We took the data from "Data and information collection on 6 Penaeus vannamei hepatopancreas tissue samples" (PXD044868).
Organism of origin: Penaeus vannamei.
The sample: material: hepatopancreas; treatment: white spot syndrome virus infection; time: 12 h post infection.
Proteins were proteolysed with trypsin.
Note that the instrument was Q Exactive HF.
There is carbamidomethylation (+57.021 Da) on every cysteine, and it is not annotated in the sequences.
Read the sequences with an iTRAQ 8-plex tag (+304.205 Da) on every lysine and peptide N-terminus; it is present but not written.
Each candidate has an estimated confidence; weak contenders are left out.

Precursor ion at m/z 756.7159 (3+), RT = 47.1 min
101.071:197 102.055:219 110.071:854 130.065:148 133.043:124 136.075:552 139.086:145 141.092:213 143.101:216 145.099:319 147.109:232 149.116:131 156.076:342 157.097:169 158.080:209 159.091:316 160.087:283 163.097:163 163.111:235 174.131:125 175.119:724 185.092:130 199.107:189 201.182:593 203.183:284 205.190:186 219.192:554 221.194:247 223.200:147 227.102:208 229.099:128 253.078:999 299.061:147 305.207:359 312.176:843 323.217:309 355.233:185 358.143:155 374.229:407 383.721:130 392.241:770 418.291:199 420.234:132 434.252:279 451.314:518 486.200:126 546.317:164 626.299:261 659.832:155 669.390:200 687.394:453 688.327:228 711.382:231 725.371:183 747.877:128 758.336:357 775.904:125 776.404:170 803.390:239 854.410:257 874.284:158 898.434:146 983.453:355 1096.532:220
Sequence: SPPTPMEQLEEVAQDHR, probability 0.99
PTMs: only the fixed ones
Molecular formula: C89[13C]7H154N27[15N]O33S
Monoisotopic mass: 2267.1159 Da
Mass error: +4.4 ppm
Share of listed intensity explained: 32%
Backbone bonds with an ion: 9 of 16
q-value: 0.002
Protein: KASH domain-containing protein (C7M84_000350, A0A423TWS3)
Residues: 11443-11459
Measured neutral mass: 2267.126 Da
Marked peaks:
101.071 197 immonium Q
102.055 219 immonium E
110.071 854 immonium H
130.065 148 unknown
133.043 124 unknown
136.075 552 unknown
139.086 145 unknown
141.092 213 unknown
143.101 216 unknown
145.099 319 unknown
147.109 232 unknown
149.116 131 unknown
156.076 342 unknown
157.097 169 unknown
158.080 209 unknown
159.091 316 unknown
160.087 283 unknown
163.097 163 unknown
163.111 235 unknown
174.131 125 unknown
175.119 724 y1
185.092 130 unknown
199.107 189 unknown
201.182 593 unknown
203.183 284 unknown
205.190 186 unknown
219.192 554 unknown
221.194 247 unknown
223.200 147 unknown
227.102 208 unknown
229.099 128 unknown
253.078 999 unknown
299.061 147 unknown
305.207 359 unknown
312.176 843 y2
323.217 309 unknown
355.233 185 unknown
358.143 155 internal PME
374.229 407 unknown
383.721 130 unknown
392.241 770 b1
418.291 199 unknown
420.234 132 unknown
434.252 279 unknown
451.314 518 unknown
486.200 126 internal PMEQ
546.317 164 unknown
626.299 261 y5
659.832 155 unknown
669.390 200 b4-H2O
687.394 453 b4
688.327 228 unknown
711.382 231 unknown
725.371 183 y6
747.877 128 unknown
758.336 357 unknown
775.904 125 unknown
776.404 170 unknown
803.390 239 unknown
854.410 257 y7
874.284 158 unknown
898.434 146 unknown
983.453 355 y8
1096.532 220 y9